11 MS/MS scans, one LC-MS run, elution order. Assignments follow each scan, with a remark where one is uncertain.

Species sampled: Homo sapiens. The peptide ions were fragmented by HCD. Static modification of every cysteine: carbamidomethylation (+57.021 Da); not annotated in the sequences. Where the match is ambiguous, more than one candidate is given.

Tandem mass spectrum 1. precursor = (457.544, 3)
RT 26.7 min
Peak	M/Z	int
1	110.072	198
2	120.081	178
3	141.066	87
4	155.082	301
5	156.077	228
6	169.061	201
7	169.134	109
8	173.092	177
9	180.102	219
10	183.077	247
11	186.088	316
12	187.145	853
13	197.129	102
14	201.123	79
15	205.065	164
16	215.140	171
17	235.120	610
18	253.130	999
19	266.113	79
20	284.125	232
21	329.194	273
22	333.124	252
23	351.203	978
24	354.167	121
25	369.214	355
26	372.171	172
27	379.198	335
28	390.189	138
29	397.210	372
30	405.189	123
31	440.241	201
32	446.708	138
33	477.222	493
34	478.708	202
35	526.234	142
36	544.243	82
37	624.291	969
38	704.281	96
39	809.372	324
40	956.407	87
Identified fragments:
110.072,imm(H)
120.081,imm(F)
156.077,y(1)
173.092,a(2)
183.077,b(2)-H2O
186.088,internal-GQ
187.145,internal-TI-CO
197.129,internal-TI-H2O
205.065,internal-M(+15.99)G
215.140,internal-TI
235.120,y(2)-H2O
253.130,y(2)
284.125,b(3)-H2O
333.124,internal-M(+15.99)GQ
390.189,y(3)
397.210,b(4)-H2O
405.189,y(7)++
446.708,y(8)-CH4SO++
477.222,y(4)
478.708,y(8)++
544.243,b(5)-H2O
624.291,y(5)
809.372,y(7)
956.407,y(8)
Proposed sequence: EATIM(+15.99)GQFSHPH [secure]

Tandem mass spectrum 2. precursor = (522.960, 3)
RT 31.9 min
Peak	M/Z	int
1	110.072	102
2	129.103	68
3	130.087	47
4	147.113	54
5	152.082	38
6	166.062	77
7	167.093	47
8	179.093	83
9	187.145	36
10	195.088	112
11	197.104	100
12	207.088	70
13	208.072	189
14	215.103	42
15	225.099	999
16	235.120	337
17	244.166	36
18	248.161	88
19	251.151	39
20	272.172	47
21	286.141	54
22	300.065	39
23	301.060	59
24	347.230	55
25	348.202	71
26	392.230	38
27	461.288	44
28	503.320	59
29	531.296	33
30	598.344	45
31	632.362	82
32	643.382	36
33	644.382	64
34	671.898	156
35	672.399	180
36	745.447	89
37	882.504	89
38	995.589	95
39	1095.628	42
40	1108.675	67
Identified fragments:
110.072,imm(H)
129.103,y(1)-H2O
130.087,y(1)-NH3
147.113,y(1)
197.104,a(2)
207.088,b(2)-H2O
225.099,b(2)
235.120,internal-HP
248.161,y(2)
251.151,internal-HI
286.141,internal-EGV
347.230,y(3)
348.202,internal-PHI
461.288,internal-PHIL
503.320,y(5)
598.344,internal-PHILH
632.362,y(6)
671.898,y(12)++
672.399,y(12)++ M+1
745.447,y(7)
882.504,y(8)
995.589,y(9)
1108.675,y(10)
Proposed sequence: SHPHILHLEGVVTK [probable]

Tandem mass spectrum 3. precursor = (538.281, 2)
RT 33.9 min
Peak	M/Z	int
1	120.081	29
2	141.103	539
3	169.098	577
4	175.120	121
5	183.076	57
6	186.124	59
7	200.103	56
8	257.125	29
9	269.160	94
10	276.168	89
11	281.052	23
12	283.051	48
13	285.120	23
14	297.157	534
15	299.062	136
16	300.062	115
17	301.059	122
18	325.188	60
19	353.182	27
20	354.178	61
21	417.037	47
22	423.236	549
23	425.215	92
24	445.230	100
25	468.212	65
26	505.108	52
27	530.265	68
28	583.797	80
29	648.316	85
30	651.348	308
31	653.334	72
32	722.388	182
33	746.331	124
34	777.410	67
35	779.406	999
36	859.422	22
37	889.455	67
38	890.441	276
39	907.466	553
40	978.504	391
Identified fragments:
120.081,imm(F)
141.103,a(2)
169.098,b(2)
175.120,y(1)
200.103,internal-AQ
257.125,internal-AQG
269.160,a(3)
276.168,y(2)
297.157,b(3)
353.182,y(6)-NH3++
354.178,b(4)
423.236,y(3)
425.215,b(5)
445.230,y(8)-H2O++
651.348,y(5)
722.388,y(6)
779.406,y(7)
889.455,y(8)-H2O
890.441,y(8)-NH3
907.466,y(8)
978.504,y(9)
Proposed sequence: PAQGALDFTR [secure]

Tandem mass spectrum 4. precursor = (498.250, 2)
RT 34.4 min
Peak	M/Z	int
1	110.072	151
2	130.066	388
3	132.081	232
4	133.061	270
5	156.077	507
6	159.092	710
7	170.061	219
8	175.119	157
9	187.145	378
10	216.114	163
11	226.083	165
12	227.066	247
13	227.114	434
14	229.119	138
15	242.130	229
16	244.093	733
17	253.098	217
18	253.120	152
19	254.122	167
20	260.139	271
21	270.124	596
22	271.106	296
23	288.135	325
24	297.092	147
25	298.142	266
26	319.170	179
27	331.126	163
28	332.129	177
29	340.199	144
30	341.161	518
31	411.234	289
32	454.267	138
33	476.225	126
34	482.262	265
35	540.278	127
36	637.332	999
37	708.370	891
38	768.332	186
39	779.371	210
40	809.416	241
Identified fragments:
110.072,imm(H)
156.077,y(1)
159.092,imm(W)
227.114,y(2)
260.139,a(2)
270.124,b(2)-H2O
288.135,b(2)
298.142,internal-APE
319.170,y(6)++
340.199,y(3)
341.161,b(3)-H2O
411.234,y(4)
482.262,internal-PEAIA
540.278,y(5)
637.332,y(6)
708.370,y(7)
809.416,y(8)
Proposed sequence: WTAPEAIAH [secure]

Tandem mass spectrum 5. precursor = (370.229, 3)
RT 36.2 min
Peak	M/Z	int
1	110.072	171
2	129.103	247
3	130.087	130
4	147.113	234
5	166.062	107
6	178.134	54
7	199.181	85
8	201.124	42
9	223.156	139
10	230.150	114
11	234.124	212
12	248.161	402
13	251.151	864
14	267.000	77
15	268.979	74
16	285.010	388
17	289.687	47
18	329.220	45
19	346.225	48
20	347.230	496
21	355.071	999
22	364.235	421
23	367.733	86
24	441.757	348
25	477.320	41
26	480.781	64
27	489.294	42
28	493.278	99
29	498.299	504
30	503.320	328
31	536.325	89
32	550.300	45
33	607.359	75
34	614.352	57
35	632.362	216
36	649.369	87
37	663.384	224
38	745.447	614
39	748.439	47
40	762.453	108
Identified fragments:
110.072,imm(H)
129.103,y(1)-H2O
130.087,y(1)-NH3
147.113,y(1)
199.181,a(2)
201.124,internal-VT
223.156,internal-LH-CO
230.150,y(2)-H2O
248.161,y(2)
251.151,internal-LH
329.220,y(3)-H2O
346.225,b(3)-H2O
347.230,y(3)
364.235,b(3)
441.757,y(8)++
477.320,b(4)
489.294,y(9)-H2O++
493.278,internal-LHLE
498.299,y(9)++
503.320,y(5)
614.352,y(6)-H2O
632.362,y(6)
663.384,b(6)
745.447,y(7)
762.453,b(7)
Proposed sequence: ILHLEGVVTK [probable]; else IIHLEGVVTK [outside chance]

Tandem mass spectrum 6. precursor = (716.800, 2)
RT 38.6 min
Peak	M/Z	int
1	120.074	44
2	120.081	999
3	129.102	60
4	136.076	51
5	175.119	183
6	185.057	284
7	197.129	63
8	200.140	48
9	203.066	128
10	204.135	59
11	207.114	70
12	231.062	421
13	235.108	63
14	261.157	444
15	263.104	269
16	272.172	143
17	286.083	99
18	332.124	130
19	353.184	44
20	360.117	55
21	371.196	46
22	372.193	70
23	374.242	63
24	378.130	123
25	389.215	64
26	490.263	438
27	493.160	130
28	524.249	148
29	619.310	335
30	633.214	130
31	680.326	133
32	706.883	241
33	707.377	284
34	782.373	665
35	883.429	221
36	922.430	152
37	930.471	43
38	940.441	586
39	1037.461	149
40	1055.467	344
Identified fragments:
120.081,imm(F)
129.102,y(1)-H2O
136.076,imm(Y)
203.066,a(2)
204.135,y(2)
231.062,b(2)
235.108,internal-DF-CO
261.157,y(3)
263.104,internal-DF
360.117,b(3)-H2O
372.193,y(4)-NH3
378.130,b(3)
389.215,y(4)
490.263,y(5)
493.160,b(4)
619.310,y(6)
633.214,b(6)-H2O
782.373,y(7)
883.429,y(8)
922.430,y(9)-H2O
940.441,y(9)
1037.461,y(10)-H2O
1055.467,y(10)
Proposed sequence: DDFDGTYETQGGK [secure]

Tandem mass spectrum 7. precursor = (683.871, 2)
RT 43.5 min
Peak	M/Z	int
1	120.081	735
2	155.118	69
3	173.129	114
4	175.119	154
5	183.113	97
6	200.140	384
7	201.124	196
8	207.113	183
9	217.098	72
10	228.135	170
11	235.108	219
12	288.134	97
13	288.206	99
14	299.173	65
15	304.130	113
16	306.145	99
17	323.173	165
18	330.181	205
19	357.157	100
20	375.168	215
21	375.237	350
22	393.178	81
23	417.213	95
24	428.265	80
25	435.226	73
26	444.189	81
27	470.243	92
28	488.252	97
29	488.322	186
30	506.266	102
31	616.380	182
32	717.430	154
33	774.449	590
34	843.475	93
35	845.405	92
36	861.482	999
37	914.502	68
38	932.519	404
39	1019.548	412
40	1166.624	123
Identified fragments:
120.081,imm(F)
173.129,a(2)
175.119,y(1)
183.113,b(2)-H2O
201.124,b(2)
207.113,internal-SF-CO
217.098,internal-SF-H2O
235.108,internal-SF
288.134,internal-FSA-H2O
288.206,y(2)
306.145,internal-FSA
330.181,b(3)-H2O
375.237,y(3)
393.178,internal-SFSA
417.213,b(4)-H2O
435.226,b(4)
488.252,b(5)-H2O
488.322,y(4)
506.266,b(5)
616.380,y(5)
717.430,y(6)
774.449,y(7)
843.475,y(8)-H2O
861.482,y(8)
914.502,y(9)-H2O
932.519,y(9)
1019.548,y(10)
1166.624,y(11)
Proposed sequence: LSFSASGTQLSLR [secure]

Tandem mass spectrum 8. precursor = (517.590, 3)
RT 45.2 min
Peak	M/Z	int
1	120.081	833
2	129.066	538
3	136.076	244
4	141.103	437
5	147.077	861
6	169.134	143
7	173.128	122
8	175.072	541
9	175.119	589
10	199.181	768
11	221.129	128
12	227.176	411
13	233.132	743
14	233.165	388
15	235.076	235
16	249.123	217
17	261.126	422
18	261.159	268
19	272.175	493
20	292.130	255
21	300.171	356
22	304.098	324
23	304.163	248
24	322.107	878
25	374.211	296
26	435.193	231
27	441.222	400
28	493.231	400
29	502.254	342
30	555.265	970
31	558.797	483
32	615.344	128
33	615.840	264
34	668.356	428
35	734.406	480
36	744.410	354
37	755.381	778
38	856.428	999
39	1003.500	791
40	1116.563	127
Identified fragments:
120.081,imm(F)
147.077,a(2)
175.072,b(2)
175.119,y(1)
199.181,internal-IL-CO
221.129,internal-FT-CO
227.176,internal-IL
233.132,internal-M(+15.99)I-CO
233.165,internal-LF-CO
235.076,internal-SM(+15.99)
249.123,internal-FT
261.126,internal-M(+15.99)I
261.159,internal-LF
304.098,b(3)-H2O
304.163,y(2)
322.107,b(3)
374.211,internal-M(+15.99)IL
435.193,b(4)
441.222,y(3)
502.254,y(8)++
555.265,y(4)
558.797,y(9)++
615.344,y(10)++
668.356,y(5)
755.381,y(6)
856.428,y(7)
1003.500,y(8)
Proposed sequence: SSM(+15.99)ILFTSLNHER [probable]

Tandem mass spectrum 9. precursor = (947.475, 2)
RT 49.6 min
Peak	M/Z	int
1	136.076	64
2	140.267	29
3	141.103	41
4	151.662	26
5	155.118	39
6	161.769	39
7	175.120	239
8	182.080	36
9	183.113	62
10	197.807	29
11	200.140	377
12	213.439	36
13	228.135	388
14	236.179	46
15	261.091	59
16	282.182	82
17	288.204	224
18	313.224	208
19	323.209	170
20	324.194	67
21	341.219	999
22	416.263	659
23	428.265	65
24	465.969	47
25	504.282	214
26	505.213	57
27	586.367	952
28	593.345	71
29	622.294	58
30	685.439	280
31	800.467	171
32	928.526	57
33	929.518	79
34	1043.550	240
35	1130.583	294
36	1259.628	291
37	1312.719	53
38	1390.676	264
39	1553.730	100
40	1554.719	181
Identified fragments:
136.076,imm(Y)
175.120,y(1)
200.140,a(2)
228.135,b(2)
261.091,internal-ME
288.204,y(2)
313.224,a(3)
323.209,b(3)-H2O
324.194,b(3)-NH3
341.219,b(3)
416.263,y(3)
504.282,b(4)
586.367,y(5)
685.439,y(6)
800.467,y(7)
928.526,y(8)
1043.550,y(9)
1130.583,y(10)
1259.628,y(11)
1390.676,y(12)
1553.730,y(13)
Proposed sequence: NLLYMESDQDVGIQLR [secure]

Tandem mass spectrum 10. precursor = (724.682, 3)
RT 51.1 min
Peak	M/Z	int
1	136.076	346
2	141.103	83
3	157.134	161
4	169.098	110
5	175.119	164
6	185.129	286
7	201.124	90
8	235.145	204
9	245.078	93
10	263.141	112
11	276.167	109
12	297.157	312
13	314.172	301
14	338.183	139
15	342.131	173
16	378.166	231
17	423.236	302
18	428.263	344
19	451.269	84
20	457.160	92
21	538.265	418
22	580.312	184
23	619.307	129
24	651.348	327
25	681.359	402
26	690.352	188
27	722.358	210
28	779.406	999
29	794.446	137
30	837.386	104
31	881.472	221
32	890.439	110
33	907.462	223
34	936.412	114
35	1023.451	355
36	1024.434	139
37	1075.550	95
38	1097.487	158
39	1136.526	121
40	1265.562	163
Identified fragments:
136.076,imm(Y)
141.103,internal-PA-CO
157.134,internal-AL-CO
169.098,internal-PA
175.119,y(1)
185.129,internal-AL
235.145,a(2)
245.078,internal-ED
263.141,b(2)
276.167,y(2)
297.157,internal-PAQ
342.131,internal-EDP
378.166,b(3)
423.236,y(3)
538.265,y(4)
619.307,b(5)
651.348,y(5)
690.352,b(6)
779.406,y(7)
890.439,y(8)-NH3
907.462,y(8)
1075.550,y(10)
1097.487,b(9)
1265.562,b(11)
Proposed sequence: YVDLQAYEDPAQGALDFTR [secure]

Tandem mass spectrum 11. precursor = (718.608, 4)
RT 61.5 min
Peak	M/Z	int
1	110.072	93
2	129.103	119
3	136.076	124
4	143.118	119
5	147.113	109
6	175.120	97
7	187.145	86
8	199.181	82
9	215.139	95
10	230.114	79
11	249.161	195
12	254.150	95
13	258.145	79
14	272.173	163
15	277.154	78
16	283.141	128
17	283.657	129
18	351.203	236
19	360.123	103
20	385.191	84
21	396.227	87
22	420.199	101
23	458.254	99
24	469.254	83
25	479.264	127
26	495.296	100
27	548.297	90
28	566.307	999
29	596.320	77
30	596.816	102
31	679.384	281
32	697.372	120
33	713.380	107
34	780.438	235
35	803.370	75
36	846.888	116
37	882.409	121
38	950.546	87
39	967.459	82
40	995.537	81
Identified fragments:
110.072,imm(H)
136.076,imm(Y)
175.120,y(1)
283.141,b(3)
396.227,b(4)
495.296,b(5)
697.372,b(7)
803.370,y(13)++
846.888,y(14)++
882.409,y(15)++
967.459,y(17)++
995.537,b(10)
Proposed sequence: PGQLVAMLQGIASGMN(+0.98)YLSNHNYVHR [outside chance]; else PGQLVAMLQGIASGMNYLSN(+0.98)HNYVHR [outside chance]; else PGQLVAMLQGIASGMNYLSNHN(+0.98)YVHR [outside chance]